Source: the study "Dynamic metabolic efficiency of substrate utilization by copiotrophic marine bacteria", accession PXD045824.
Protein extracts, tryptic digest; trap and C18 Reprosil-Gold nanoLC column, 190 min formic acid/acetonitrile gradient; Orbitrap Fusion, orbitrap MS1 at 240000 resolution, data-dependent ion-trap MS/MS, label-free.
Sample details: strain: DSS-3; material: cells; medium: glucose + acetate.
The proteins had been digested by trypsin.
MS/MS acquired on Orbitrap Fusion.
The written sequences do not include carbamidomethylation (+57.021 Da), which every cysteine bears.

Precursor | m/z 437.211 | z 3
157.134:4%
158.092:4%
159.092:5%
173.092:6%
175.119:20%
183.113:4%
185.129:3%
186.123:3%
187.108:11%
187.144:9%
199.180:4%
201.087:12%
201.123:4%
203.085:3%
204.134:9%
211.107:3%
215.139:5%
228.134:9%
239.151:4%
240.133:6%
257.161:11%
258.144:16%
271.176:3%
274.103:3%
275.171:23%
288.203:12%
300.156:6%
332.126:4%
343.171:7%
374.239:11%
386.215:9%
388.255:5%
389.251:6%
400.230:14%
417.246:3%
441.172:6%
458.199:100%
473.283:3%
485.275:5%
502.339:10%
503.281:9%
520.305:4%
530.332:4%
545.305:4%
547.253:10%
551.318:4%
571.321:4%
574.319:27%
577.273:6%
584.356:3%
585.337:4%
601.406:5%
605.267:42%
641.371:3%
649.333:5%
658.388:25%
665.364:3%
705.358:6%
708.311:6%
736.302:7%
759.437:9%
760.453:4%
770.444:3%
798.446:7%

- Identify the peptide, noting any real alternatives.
  RGEDFMAEVQK (prob. 0.99)

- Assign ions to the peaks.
  173.092 (internal-AE-CO), 201.087 (internal-AE), 203.085 (internal-MA), 228.134 (internal-VQ), 257.161 (y2-H2O), 258.144 (y2-NH3), 275.171 (y2), 300.156 (internal-AEV), 332.126 (internal-MAE), 343.171 (b3), 374.239 (y3), 441.172 (b4-NH3), 458.199 (b4), 485.275 (y4-H2O), 503.281 (y4), 574.319 (y5), 577.273 (a5), 605.267 (b5), 705.358 (y6), 708.311 (a6), 736.302 (b6)
Further peaks fit a co-eluting peptide: LTGAIELR, 2+, precursor 436.76. Ions: 175.119 (y1), 215.139 (b2), 288.203 (y2), 417.246 (y3), 530.332 (y4), 658.388 (y6), 759.437 (y7)